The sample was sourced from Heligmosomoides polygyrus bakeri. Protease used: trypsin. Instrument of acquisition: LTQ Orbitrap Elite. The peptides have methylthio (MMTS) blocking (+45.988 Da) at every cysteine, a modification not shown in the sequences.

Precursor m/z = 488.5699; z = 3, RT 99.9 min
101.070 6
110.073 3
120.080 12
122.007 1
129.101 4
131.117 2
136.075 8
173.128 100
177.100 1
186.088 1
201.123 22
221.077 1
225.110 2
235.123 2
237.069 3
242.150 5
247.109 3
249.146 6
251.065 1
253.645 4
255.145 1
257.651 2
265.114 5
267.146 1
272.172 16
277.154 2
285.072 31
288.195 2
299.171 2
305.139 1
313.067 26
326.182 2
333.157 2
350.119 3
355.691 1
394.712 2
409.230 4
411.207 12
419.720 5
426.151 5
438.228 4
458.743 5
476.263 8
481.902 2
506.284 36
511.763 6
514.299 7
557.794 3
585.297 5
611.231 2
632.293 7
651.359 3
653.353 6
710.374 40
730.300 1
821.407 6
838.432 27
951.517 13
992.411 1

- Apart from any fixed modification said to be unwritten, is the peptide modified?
  None.

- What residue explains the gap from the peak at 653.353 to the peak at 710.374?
  That is a gap of 57.021, so it matches glycine (G) (residue mass 57.021).

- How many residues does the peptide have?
  Residue count: 12.

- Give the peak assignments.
  - 272.172: y2 +PR
- 409.230: y3 +H
- 506.284: y4 +P
- 253.645: y4(2+)
- 653.353: y5 +F
- 710.374: y6 +G
- 355.691: y6(2+)
- 838.432: y7 +Q
- 419.720: y7(2+)
- 951.517: y8 +L
- 476.263: y8(2+)
- 557.794: y9(2+) +Y
- 632.293: y10(2+) +C
- 201.123: b2 +TV
- 350.119: b3 +C
- 255.145: y2-NH3
- 821.407: y7-NH3
- 411.207: y7-NH3(2+)
- 173.128: a2
- 186.088: internal QG
- 242.150: internal LQ
- 277.154: internal YL
- 285.072: internal CY-CO
- 299.171: internal LQG
- 313.067: internal CY
- 333.157: internal QGF
- 426.151: internal CYL
- 101.070: Q immonium
- 110.073: H immonium
- 120.080: F immonium
- 136.075: Y immonium

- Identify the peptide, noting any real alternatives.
  - TVCYLQGFPHPR - near certain, 99%

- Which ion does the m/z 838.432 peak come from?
  The peak at m/z 838.432 is assigned to y7, which represents the last 7 residues (QGFPHPR), charge 1+.